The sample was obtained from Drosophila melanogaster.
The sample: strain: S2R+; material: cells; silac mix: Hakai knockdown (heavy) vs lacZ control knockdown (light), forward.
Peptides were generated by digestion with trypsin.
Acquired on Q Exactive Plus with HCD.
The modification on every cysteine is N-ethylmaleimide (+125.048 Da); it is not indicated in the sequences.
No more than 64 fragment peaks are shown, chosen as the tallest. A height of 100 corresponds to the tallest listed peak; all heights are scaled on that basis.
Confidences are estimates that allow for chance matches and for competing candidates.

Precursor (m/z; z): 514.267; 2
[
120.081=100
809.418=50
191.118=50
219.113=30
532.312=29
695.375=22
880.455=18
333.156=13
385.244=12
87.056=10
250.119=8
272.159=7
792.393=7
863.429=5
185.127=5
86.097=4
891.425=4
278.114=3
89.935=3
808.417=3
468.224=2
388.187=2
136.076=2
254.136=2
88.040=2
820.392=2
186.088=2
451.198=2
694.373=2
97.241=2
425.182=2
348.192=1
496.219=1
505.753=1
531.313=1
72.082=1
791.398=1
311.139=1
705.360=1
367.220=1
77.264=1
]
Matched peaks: 185.13 [y1] | 272.16 [y2] | 385.24 [y3] | 532.31 [y4] | 695.38 [y5] | 348.19 [y5^2] | 809.42 [y6] | 880.46 [y7] | 219.11 [b2] | 333.16 [b3] | 496.22 [b4] | 792.39 [y6-17] | 863.43 [y7-17] | 191.12 [a2] | 468.22 [a4] | 505.75 [p-17^2] | 186.09 [internal-AN] | 250.12 [internal-NY-28] | 278.11 [internal-NY] | 311.14 [internal-YF] | 425.18 [internal-NYF] | 86.10 [immonium L/I] | 87.06 [immonium N] | 120.08 [immonium F] | 136.08 [immonium Y]
Match: FANYFLSR[Label:13C(6)15N(4)]
Confidence: confident, 99%
Modifications: a heavy SILAC label on R8
Elemental formula: C43[13C]6H68N8[15N]4O12
Monoisotopic mass: 1026.5162 Da
Explained intensity: 93%
Bond coverage: 7 of 7
Protein match: Dolichyl-diphosphooligosaccharide--protein glycosyltransferase subunit 2 (OstDelta, Q7K110)
Residues: 239-246
Observed mass: 1026.519 Da